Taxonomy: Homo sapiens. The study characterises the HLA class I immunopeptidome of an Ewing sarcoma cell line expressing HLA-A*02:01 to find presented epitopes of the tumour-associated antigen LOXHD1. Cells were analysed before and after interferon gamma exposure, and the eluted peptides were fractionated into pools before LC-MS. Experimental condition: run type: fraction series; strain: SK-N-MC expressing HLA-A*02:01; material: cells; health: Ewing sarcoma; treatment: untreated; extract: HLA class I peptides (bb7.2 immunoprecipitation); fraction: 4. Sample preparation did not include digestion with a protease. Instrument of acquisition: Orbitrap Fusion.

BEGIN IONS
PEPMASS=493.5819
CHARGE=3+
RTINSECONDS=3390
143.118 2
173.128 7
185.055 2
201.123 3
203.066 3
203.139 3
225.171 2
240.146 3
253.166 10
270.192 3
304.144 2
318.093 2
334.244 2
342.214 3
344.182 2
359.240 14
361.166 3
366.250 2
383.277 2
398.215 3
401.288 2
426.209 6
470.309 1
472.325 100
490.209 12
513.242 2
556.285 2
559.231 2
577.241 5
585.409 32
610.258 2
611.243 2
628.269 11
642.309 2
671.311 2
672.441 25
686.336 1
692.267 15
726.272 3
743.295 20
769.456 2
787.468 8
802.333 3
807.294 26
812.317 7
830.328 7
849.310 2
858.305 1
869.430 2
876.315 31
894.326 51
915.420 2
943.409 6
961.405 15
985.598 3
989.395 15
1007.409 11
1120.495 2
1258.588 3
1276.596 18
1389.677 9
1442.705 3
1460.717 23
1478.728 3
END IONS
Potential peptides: {"RM[Oxidation]GESDDSILRLA": 0.99}
Calculated monoisotopic mass: 1477.7195 Da
Error: +3.0 ppm
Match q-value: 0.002
Protein match: Small ribosomal subunit protein eS21 (RPS21, P63220)
Species: Homo sapiens
Precursor neutral mass: 1477.724 Da
Residues whose order the peaks leave open: R1-M2
Fragment matches:
173.128 → SI-CO internal
185.055 → SD-H2O internal
201.123 → SI internal
203.066 → SD internal
203.139 → y2
240.146 → b2-CH4SO
270.192 → LR internal
304.144 → b2
318.093 → SDD internal
342.214 → y3-NH3
359.240 → y3
361.166 → b3
383.277 → ILR internal
426.209 → b4-CH4SO
470.309 → SILR internal
472.325 → y4
490.209 → b4
513.242 → b5-CH4SO
559.231 → b5-H2O
577.241 → b5
585.409 → y5
628.269 → b6-CH4SO
672.441 → y6
686.336 → b12-H2O++
692.267 → b6
743.295 → b7-CH4SO
769.456 → y7-H2O
787.468 → y7
807.294 → b7
830.328 → b8-CH4SO
876.315 → b8-H2O
894.326 → b8
943.409 → b9-CH4SO
989.395 → b9-H2O
1007.409 → b9
1120.495 → b10
1258.588 → b11-H2O
1276.596 → b11
1389.677 → b12
1478.728 → precursor